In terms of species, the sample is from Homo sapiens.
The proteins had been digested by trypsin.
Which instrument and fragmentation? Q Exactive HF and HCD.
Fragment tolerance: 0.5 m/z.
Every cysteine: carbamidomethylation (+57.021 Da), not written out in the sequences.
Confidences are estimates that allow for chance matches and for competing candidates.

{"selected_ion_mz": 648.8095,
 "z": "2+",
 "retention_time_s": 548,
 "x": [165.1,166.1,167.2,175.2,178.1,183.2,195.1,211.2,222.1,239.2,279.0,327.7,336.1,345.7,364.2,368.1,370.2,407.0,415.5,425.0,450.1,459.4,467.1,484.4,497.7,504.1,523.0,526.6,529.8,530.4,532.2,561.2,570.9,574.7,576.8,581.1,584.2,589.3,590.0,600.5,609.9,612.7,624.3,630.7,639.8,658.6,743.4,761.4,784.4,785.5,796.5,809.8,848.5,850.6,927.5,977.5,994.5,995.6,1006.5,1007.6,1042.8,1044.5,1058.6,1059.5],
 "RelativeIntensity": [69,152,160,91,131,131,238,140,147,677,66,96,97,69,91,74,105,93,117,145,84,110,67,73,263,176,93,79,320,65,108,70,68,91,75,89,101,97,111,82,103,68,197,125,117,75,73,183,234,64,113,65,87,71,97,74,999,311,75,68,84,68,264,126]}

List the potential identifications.
THPLSHSSM[+15.9949]QR 0.99

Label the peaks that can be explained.
175.2 [y1]; 624.3 [y5]; 761.4 [y6]; 848.5 [y7]; 425.0 [y7++]; 1058.6 [y9]; 529.8 [y9++]; 239.2 [b2]; 336.1 [b3]; 994.5 [b9]; 743.4 [y6-H2O]; 977.5 [b9-NH3]; 211.2 [a2]; 639.8 [precursor-H2O++]; 995.6 [b9 M+1]; 1059.5 [y9 M+1]

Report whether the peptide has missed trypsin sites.
No, none.

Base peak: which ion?
The peak at m/z 994.5 is b9: the first 9 residues (THPLSHSSM), charge 1+.

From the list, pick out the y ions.
y1, y5, y6, y7 and y9.

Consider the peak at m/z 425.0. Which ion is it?
That's y7++ at m/z 425.0, in other words the last 7 residues (SHSSMQR), charge 2+.